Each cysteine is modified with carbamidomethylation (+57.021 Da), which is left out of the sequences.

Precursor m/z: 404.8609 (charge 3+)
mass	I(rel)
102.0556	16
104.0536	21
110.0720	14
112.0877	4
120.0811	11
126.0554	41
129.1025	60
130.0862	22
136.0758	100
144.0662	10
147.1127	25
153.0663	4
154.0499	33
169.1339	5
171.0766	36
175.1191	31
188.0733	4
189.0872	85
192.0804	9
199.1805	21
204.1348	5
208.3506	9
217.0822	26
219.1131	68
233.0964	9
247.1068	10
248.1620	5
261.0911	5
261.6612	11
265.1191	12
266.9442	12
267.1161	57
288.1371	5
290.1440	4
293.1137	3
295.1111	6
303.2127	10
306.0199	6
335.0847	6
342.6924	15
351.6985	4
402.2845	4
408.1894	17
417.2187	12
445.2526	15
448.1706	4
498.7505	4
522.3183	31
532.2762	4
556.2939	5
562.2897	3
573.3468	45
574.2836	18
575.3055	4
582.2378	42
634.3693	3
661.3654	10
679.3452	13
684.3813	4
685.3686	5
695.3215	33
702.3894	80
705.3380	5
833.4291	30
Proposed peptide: SEYMEGNVRK - 99%
Modified residues: none; Chemical formula: C50H81N15O18S; Calculated mass: 1211.5605 Da; Mass error: +0.3 ppm; Backbone bonds with an ion: 7 of 9; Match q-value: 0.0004; Species: Homo sapiens; Neutral mass: 1211.561 Da
Assignments: E immonium (102.06); M immonium (104.05); R-NH3 immonium (112.09); y1-H2O (129.10); y1-NH3 (130.09); Y immonium (136.08); y1 (147.11); a2 (189.09); b2 (217.08); internal ME-CO (233.10); internal ME (261.09); internal EY-CO (265.12); internal YM-CO (267.12); internal EY (293.11); internal YM (295.11); y2 (303.21); y6-H2O++ (342.69); y6++ (351.70); y3 (402.28); y7++ (417.22); y8++ (498.75); y5 (573.35); y6-H2O (684.38); y6-NH3 (685.37); y6 (702.39); y7 (833.43)

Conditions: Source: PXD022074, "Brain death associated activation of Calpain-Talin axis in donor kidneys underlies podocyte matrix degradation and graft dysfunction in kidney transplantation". Sample species: Homo sapiens. The sample: run type: fraction series; material: kidney cortex biopsy, pooled; fraction: gel slice 06. Peptides were generated by digestion with trypsin. Spectra were acquired on Q Exactive HF.